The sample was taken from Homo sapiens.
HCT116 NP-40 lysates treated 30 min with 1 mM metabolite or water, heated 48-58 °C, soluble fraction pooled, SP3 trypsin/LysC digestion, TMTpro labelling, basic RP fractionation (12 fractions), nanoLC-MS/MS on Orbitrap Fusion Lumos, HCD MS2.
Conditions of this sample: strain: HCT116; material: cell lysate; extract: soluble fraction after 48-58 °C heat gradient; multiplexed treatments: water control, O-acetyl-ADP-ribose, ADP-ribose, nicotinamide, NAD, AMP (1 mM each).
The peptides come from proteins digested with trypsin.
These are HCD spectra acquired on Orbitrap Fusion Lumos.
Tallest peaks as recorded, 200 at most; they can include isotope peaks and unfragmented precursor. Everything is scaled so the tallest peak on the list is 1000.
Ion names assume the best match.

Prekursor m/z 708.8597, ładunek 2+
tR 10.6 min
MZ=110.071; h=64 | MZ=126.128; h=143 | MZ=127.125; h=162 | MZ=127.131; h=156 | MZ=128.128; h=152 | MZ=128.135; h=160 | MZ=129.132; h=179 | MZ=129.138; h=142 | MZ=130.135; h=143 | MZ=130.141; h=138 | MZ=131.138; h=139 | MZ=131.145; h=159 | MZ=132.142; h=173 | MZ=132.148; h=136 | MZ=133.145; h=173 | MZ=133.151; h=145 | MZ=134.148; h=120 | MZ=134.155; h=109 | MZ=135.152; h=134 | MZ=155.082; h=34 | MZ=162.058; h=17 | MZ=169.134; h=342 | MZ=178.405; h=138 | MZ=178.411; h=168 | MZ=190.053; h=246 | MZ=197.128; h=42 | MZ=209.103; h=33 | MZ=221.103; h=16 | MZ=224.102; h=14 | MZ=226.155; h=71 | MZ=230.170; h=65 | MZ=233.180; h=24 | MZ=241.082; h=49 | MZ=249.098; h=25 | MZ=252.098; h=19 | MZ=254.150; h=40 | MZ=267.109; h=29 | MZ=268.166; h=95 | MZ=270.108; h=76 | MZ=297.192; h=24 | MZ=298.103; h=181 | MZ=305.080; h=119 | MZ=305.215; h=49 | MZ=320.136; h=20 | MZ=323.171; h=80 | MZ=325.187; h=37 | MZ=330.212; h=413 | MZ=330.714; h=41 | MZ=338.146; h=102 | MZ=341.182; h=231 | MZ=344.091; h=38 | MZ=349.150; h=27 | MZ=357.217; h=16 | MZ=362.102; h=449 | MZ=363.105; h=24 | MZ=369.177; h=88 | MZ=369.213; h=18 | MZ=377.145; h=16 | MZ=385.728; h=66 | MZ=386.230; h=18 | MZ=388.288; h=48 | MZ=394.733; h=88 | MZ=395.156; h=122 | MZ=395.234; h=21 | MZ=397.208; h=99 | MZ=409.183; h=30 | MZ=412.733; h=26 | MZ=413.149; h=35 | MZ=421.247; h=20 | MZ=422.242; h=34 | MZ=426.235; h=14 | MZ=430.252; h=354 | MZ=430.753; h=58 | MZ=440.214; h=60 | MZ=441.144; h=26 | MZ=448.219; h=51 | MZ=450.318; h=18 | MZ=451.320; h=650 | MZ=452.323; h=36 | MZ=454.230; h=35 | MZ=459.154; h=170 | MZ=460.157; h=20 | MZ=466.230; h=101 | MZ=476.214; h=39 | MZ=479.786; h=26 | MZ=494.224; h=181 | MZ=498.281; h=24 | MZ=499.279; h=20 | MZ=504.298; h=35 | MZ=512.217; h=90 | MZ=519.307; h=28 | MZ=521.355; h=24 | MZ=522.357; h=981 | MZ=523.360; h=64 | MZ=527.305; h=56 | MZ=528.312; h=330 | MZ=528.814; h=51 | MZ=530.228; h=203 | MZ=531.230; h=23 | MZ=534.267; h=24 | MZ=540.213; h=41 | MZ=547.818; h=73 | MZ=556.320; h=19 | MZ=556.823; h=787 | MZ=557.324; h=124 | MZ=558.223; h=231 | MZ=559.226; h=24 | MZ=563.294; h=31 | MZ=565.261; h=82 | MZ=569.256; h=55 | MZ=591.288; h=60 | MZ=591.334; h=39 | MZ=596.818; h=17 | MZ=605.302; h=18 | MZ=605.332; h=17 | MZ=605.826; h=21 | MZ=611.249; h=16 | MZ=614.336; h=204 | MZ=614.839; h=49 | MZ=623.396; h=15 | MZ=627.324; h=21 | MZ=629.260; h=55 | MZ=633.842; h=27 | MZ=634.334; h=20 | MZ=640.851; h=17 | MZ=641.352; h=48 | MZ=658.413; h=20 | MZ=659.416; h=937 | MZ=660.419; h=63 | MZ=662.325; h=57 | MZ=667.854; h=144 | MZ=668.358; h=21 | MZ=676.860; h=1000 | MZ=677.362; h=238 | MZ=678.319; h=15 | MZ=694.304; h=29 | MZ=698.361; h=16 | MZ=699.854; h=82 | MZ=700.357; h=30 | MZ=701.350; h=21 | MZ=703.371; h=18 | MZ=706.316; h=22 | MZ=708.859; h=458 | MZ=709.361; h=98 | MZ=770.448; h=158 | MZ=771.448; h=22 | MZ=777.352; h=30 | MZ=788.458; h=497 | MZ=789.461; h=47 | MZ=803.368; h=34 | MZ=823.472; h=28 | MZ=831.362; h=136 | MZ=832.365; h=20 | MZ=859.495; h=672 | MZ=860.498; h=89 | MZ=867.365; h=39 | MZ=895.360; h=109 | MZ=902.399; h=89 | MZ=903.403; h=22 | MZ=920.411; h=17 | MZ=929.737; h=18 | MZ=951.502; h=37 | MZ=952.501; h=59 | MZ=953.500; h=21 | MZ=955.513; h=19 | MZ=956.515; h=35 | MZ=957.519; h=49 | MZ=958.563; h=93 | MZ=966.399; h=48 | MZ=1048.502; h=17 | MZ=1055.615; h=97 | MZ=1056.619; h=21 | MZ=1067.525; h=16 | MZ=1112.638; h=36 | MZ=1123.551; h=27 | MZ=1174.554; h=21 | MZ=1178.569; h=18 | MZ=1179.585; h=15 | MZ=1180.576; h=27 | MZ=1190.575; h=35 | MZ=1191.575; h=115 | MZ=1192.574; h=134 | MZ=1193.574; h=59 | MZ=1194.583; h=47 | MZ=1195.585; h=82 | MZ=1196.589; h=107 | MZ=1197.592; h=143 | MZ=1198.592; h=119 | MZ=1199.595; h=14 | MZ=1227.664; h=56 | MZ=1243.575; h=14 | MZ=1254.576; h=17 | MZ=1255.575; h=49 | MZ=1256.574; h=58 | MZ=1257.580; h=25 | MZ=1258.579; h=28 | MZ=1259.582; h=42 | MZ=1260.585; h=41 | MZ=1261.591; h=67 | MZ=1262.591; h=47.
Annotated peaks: 451.320 y1, 522.357 y2, 659.416 y3, 788.458 y4, 859.495 y5, 430.252 y5²⁺, 958.563 y6, 479.786 y6²⁺, 1055.615 y7, 528.312 y7²⁺, 1112.638 y8, 556.823 y8²⁺, 1227.664 y9, 614.336 y9²⁺, 190.053 b1, 305.080 b2, 362.102 b3, 459.154 b4, 558.223 b5, 629.260 b6, 895.360 b8, 966.399 b9, 770.448 y4-H2O, 421.247 y5-H2O²⁺, 519.307 y7-H2O²⁺, 547.818 y8-H2O²⁺, 605.332 y9-H2O²⁺, 605.826 y9-NH3²⁺, 241.082 b2-CH4SO, 298.103 b3-CH4SO, 344.091 b3-H2O, 395.156 b4-CH4SO, 441.144 b4-H2O, 494.224 b5-CH4SO, 540.213 b5-H2O, 565.261 b6-CH4SO, 611.249 b6-H2O, 694.304 b7-CH4SO, 831.362 b8-CH4SO, 902.399 b9-CH4SO, 162.058 a1, 530.228 a5, 867.365 a8, 676.860 p-CH4SO²⁺, 699.854 p-H2O²⁺, 708.859 p²⁺, 155.082 internal-GP, 169.134 internal-PV-CO, 197.128 internal-PV, 209.103 internal-HA, 249.098 internal-EH-H2O, 254.150 internal-GPV, 267.109 internal-EH, 268.166 internal-PVA, 270.108 internal-DGP, 320.136 internal-AEH-H2O, 325.187 internal-GPVA, 338.146 internal-AEH, 369.177 internal-DGPV, 397.208 internal-PVAE, 409.183 internal-AEHA, 534.267 internal-PVAEH, 605.302 internal-PVAEHA, 110.071 immonium H, 305.215 intact tag, 126.128 reporter, 127.125 reporter, 127.131 reporter, 128.128 reporter, 128.135 reporter, 129.132 reporter, 129.138 reporter, 130.135 reporter, 130.141 reporter, 131.138 reporter, 131.145 reporter, 132.142 reporter, 132.148 reporter, 133.145 reporter, 133.151 reporter, 134.148 reporter, 134.155 reporter, 135.152 reporter, 363.105 b3 M+1, 430.753 y5²⁺ M+1, 452.323 y1 M+1, 460.157 b4 M+1, 523.360 y2 M+1, 528.814 y7²⁺ M+1, 531.230 a5 M+1, 557.324 y8²⁺ M+1, 559.226 b5 M+1, 614.839 y9²⁺ M+1, 660.419 y3 M+1, 677.362 p-CH4SO²⁺ M+1, 700.357 p-H2O²⁺ M+1, 709.361 p²⁺ M+1, 771.448 y4-H2O M+1, 789.461 y4 M+1, 832.365 b8-CH4SO M+1, 860.498 y5 M+1, 903.403 b9-CH4SO M+1, 1056.619 y7 M+1
ID: [+42.0106]-M[+15.9949]DGPVAEHAK[+304.2071]
Assignment confidence: almost certain, 99%
Modified residues: acetylation on the N-terminus, oxidation on M1 and a TMTpro tag on K10; Molecular formula: C54[13C]7H98N14[15N]2O20S; Monoisotopic mass: 1415.7040 Da; Precursor mass error: +0.6 ppm; Explained intensity: 76%; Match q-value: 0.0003; Protein match: Serine dehydratase-like (SDSL, Q96GA7); Protein positions: 1-10; Precursor neutral mass: 1415.705 Da